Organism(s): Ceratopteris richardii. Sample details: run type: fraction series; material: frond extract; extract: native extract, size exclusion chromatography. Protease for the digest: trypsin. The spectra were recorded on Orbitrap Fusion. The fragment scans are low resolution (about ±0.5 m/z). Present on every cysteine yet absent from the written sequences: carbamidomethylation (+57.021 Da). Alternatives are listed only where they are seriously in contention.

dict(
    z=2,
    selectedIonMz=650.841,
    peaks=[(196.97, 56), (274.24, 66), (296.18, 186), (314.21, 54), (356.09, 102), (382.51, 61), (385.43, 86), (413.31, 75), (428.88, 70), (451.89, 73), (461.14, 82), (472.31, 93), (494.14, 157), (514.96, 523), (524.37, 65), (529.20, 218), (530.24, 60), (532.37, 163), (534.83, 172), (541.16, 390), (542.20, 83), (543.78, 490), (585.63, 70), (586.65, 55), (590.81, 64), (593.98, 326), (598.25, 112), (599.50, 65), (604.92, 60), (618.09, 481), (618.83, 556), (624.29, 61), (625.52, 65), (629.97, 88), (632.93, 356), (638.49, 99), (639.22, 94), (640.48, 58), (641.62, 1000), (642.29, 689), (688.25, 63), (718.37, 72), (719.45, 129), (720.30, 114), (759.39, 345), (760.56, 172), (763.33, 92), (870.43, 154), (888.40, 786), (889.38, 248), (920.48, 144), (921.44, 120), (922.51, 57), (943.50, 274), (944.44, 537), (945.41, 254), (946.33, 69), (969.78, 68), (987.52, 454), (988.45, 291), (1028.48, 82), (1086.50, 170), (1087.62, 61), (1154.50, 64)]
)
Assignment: LTVVETEGSHTK (99%)
Matched intensity: 43%; Stretches of unproven order: L1-T2, T6-E7, S9-T11
Interpreted peaks: 641.62 [prec-H2O++] | 888.40 [y(8)] | 543.78 [y(10)++] | 987.52 [y(9)] | 759.39 [y(7)] | 988.45 [y(9) M+1] | 889.38 [y(8) M+1] | 529.20 [y(5)] | 296.18 [b(3)-H2O] | 760.56 [y(7) M+1] | 534.83 [y(10)-H2O++] | 1086.50 [y(10)] | 494.14 [y(9)++] | 870.43 [y(8)-H2O] | 472.31 [y(4)] | 413.31 [b(4)] | 524.37 [b(5)-H2O] | 1154.50 [b(11)] | 1087.62 [y(10) M+1] | 530.24 [y(5) M+1] | 314.21 [b(3)]